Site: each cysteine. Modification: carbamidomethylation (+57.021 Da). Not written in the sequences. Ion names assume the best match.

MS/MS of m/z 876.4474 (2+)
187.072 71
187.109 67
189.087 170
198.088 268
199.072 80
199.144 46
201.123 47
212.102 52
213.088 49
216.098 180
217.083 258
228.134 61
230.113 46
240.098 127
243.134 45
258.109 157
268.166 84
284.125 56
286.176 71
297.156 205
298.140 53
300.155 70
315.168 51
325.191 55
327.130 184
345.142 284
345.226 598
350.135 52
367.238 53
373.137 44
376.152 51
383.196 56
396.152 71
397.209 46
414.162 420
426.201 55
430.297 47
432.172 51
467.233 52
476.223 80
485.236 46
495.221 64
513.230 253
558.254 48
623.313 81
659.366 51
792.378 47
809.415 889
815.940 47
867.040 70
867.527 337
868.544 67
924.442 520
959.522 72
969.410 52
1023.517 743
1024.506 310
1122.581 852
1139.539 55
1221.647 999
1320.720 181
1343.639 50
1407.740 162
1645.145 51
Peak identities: [(345.226, "y3"), (623.313, "y5"), (809.415, "y7"), (924.442, "y8"), (1023.517, "y9"), (1122.581, "y10"), (1221.647, "y11"), (1320.720, "y12"), (1407.740, "y13"), (217.083, "b2"), (345.142, "b3"), (432.172, "b4"), (792.378, "y7-NH3"), (199.072, "b2-H2O"), (327.130, "b3-H2O"), (414.162, "b4-H2O"), (513.230, "b5-H2O"), (189.087, "a2"), (187.072, "internal DA"), (187.109, "internal SV"), (198.088, "internal QS-H2O"), (199.144, "internal VV"), (216.098, "internal QS"), (230.113, "internal EQ-CO"), (240.098, "internal EQ-H2O"), (258.109, "internal EQ"), (268.166, "internal SVV-H2O"), (286.176, "internal SVV"), (297.156, "internal QSV-H2O"), (315.168, "internal QSV"), (350.135, "internal YDA")]
Proposed sequence: SEQSVVVVDSVYDAVR (very high)
Elemental formula: C75H122N20O28; Explained intensity: 78%; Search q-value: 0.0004; Observed mass: 1750.880 Da

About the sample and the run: Proteomics of empty E. coli prey bdelloplasts left after predation by a Bdellovibrio bacteriovorus mutant lacking the MIDAS adhesin gene bd0875. The aim was to show that predator proteins secreted during failed invasion remain in the dead prey. A single enriched sample was analysed. Experimental condition: organism: Escherichia coli prey with Bdellovibrio bacteriovorus predator; strain: B. bacteriovorus HD100 Δbd0875 on E. coli S17-1; material: empty bdelloplasts enriched by Percoll gradient; genotype: predator deletion of bd0875 (MIDAS adhesin). The protease here was trypsin. Acquired on Q Exactive with HCD.